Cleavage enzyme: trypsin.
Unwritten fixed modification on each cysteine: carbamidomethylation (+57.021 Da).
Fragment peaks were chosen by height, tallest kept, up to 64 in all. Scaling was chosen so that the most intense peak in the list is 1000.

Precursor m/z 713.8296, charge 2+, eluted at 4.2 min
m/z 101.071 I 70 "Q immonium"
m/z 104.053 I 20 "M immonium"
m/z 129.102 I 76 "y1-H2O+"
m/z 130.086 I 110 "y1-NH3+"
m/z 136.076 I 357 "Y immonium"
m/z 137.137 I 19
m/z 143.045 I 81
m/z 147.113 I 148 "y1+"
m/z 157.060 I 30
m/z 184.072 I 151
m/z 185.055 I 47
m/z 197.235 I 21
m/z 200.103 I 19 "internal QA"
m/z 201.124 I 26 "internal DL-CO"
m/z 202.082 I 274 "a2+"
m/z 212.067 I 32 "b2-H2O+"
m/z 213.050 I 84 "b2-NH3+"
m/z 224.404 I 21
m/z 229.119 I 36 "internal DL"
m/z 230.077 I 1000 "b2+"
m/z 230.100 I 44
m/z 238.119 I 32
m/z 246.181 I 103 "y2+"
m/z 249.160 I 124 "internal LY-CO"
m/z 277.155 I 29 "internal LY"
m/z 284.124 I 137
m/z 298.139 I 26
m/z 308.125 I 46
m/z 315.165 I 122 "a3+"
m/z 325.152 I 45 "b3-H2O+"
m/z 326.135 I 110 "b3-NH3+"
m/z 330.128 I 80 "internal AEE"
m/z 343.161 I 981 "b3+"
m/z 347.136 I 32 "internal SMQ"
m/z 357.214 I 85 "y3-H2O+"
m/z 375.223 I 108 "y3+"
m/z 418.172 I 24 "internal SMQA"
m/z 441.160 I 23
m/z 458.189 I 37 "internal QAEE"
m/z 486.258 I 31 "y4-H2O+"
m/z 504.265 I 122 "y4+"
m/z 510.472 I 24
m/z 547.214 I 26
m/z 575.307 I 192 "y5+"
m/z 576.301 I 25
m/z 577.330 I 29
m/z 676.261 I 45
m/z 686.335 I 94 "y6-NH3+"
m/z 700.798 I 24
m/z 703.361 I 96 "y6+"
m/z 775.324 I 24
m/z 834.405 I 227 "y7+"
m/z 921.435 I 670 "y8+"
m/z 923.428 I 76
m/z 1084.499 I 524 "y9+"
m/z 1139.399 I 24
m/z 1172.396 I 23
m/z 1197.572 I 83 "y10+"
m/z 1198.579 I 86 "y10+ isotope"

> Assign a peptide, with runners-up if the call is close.
NDLYSMQAEEVK (confident)

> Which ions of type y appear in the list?
y1, y2, y3, y4, y5, y6, y7, y8, y9 and y10.

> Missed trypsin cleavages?
Zero.